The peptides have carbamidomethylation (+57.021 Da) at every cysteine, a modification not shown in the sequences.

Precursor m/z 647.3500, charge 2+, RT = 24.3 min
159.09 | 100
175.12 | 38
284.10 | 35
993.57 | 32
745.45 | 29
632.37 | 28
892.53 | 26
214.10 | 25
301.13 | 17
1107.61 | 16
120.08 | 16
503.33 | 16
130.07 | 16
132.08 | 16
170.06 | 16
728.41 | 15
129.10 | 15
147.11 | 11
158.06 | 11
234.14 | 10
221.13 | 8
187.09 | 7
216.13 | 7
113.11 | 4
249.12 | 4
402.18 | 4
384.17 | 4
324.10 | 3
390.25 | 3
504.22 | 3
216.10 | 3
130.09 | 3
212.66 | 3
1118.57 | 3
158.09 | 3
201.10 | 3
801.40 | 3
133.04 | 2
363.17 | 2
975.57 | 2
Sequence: WNTFIELSKR (99%)
Explained intensity: 70%
Cleavages seen: 8 of 9
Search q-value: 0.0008
Protein: Scleritin (I1VRM5)
What each peak is: F immonium 120.08, y1-NH3 158.09, W immonium 159.09, y1 175.12, internal NT 216.10, internal SK 216.13, internal TF-CO 221.13, internal TF 249.12, b2-NH3 284.10, b2 301.13, internal NTF 363.17, b3-H2O 384.17, y3 390.25, b3 402.18, y4 503.33, y5 632.37, y6 745.45, y7 892.53, y8-H2O 975.57, y8 993.57, y9 1107.61

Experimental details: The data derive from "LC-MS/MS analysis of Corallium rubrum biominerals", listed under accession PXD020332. Sample: Corallium rubrum. Experimental condition: material: sclerites; extract: insoluble organic matrix (acetic acid insoluble); setting: aquarium-cultured colonies, 18 °C seawater. Protease: trypsin. Which instrument? Q Exactive HF.